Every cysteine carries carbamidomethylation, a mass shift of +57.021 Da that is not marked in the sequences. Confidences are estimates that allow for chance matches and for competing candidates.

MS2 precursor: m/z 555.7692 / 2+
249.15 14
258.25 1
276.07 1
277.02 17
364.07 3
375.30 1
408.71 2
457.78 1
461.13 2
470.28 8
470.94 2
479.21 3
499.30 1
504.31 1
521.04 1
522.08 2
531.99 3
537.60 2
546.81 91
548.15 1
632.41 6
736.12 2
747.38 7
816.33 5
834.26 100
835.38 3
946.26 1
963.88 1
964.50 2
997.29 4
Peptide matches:
1. LYSDAGEVEK, 0.99
Formula: C48H75N11O19 | Error: -0.2 ppm | Explained intensity: 87% | Cleavages seen: 4 of 9 | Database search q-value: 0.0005
Peak identities: 632.41 y6, 747.38 y7, 834.26 y8, 997.29 y9, 277.02 b2, 364.07 b3, 479.21 b4, 816.33 y8-18, 408.71 y8-18^2, 249.15 a2, 546.81 prec-18^2

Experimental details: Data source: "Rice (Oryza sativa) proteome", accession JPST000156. Derived from Oryza sativa. Recorded for this sample: material: undifferentiated cultured cells; extract: tryptic digest; fraction: SCX fraction 1. Digestion was done with trypsin. Which instrument? LTQ Orbitrap. Expect fragment mass errors of up to 0.5 m/z.